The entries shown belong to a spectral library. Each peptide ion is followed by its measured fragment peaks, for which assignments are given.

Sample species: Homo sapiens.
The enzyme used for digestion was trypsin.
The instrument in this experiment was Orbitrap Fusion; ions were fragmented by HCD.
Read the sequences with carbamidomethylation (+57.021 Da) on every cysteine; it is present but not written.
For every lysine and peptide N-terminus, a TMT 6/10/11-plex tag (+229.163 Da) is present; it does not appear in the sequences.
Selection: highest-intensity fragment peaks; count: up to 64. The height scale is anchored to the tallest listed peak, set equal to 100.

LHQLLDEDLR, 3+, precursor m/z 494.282
120.080	31	?
133.060	4	?
136.075	17	?
141.102	4	?
158.092	13	y1-NH3
159.092	9	?
169.097	5	?
173.148	5	?
175.118	45	y1
175.156	4	?
183.113	4	?
196.143	5	?
197.128	7	?
198.123	5	?
201.123	5	int LD-CO
226.277	17	?
226.662	32	?
229.118	9	int LD
230.170	62	whole tag
240.661	14	b2^2
245.076	5	int DE
247.197	5	?
248.180	18	?
249.173	44	?
271.176	9	y2-NH3
288.202	100	y2
290.691	16	?
294.219	5	?
304.689	56	b3^2
304.731	5	?
315.258	16	a1
338.719	22	?
343.253	54	b1
360.103	7	int DED
364.265	18	?
376.274	16	?
378.263	34	?
400.272	4	?
403.227	6	y3
420.805	24	?
430.295	6	?
433.305	5	?
434.803	10	?
442.320	4	?
452.319	16	a2
458.275	4	?
466.289	4	?
473.186	5	int LDED
480.312	78	b2
485.330	7	?
525.786	4	?
532.268	14	y4
561.324	4	?
587.431	5	?
592.339	9	?
608.367	22	b3
622.419	4	?
643.403	4	?
647.293	21	y5
760.380	25	y6
830.544	7	?
873.464	9	y7
936.508	4	?
984.498	5	y8-NH3
Match confidence: confident